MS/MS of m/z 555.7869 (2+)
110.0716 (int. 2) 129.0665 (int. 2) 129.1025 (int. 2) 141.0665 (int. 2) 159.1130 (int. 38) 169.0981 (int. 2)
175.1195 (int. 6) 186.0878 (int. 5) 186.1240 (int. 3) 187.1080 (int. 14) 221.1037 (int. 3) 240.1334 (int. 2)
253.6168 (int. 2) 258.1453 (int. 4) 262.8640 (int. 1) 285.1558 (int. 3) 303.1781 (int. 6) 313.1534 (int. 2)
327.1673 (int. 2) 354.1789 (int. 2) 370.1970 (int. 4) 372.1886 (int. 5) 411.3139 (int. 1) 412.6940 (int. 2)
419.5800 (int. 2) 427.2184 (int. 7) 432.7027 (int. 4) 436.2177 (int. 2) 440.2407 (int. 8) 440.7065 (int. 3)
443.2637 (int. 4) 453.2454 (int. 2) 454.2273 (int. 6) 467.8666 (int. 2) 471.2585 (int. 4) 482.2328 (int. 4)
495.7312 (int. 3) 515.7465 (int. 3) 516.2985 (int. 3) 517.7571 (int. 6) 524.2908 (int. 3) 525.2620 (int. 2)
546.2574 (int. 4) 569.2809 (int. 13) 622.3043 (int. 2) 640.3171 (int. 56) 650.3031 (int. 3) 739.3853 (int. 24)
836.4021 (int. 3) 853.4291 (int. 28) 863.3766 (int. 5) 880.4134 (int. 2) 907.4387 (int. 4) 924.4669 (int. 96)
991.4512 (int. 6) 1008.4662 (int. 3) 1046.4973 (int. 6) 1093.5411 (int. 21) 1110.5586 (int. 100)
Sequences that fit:
#1 SVANVAEHQR	99%
Modifications: none; Chemical formula: C45H75N17O16; Theoretical neutral mass: 1109.5578 Da; Cleavages seen: 8 of 9; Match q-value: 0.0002; Organism: Homo sapiens; Order not fixed by the main ion series: S1-V2
Fragment assignments:
* 175.1195 = y1
* 303.1781 = y2
* 440.2407 = y3
* 569.2809 = y4
* 640.3171 = y5
* 739.3853 = y6
* 370.1970 = y6 2+
* 853.4291 = y7
* 427.2184 = y7 2+
* 924.4669 = y8
* 187.1080 = b2
* 258.1453 = b3
* 372.1886 = b4
* 471.2585 = b5
* 622.3043 = y5-H2O
* 836.4021 = y7-NH3
* 907.4387 = y8-NH3
* 169.0981 = b2-H2O
* 240.1334 = b3-H2O
* 354.1789 = b4-H2O
* 453.2454 = b5-H2O
* 454.2273 = b5-NH3
* 159.1130 = a2
* 443.2637 = a5
* 186.0878 = AN internal
* 285.1558 = VAN internal
* 110.0716 = immonium H

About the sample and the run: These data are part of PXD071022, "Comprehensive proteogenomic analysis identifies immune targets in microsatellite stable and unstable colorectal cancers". This one is from Homo sapiens. The sample: material: primary tumor tissue (colon); clinical group: colorectal adenocarcinoma; extract: HLA class I peptides (W6/32 immunoprecipitation). Keep in mind that nobody digested this sample with a protease before measuring it. The experiment used Orbitrap Ascend as its mass spectrometer.